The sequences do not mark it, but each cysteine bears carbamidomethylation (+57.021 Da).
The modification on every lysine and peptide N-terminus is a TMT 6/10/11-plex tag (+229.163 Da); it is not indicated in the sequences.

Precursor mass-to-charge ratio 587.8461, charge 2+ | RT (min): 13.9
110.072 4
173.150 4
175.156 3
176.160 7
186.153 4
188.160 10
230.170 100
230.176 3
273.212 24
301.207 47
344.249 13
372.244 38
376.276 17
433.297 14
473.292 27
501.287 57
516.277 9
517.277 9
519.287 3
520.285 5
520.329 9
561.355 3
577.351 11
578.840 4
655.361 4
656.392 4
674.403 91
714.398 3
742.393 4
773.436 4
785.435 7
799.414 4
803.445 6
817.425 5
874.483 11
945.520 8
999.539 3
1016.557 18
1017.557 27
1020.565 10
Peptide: AAQ[+0.9840]PGSGK
Confidence: 0.99
PTMs: deamidation on Q3
Bond coverage: 7 of 7
Source protein: Lupus La protein (SSB, P05455)
Residues: 345-352
Organism: Homo sapiens
Observed mass: 1173.678 Da
Residues whose order the peaks leave open: none
Marked peaks:
  230.170 tag ion
  273.212 a1
  301.207 b1
  344.249 a2
  372.244 b2
  376.276 y1
  433.297 y2
  473.292 a3
  501.287 b3
  520.329 y3
  577.351 y4
  578.840 p-H2O^2
  655.361 b5
  656.392 y5-H2O
  674.403 y5
  714.398 a6
  742.393 b6
  785.435 y6-H2O
  799.414 b7
  803.445 y6
  874.483 y7

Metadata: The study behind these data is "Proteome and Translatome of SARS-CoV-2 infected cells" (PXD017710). Sample from Homo sapiens. Conditions of this sample: run type: fraction series; material: cells; fraction: 3. Protease: trypsin. The instrument was Q Exactive HF, and the fragmentation method was HCD.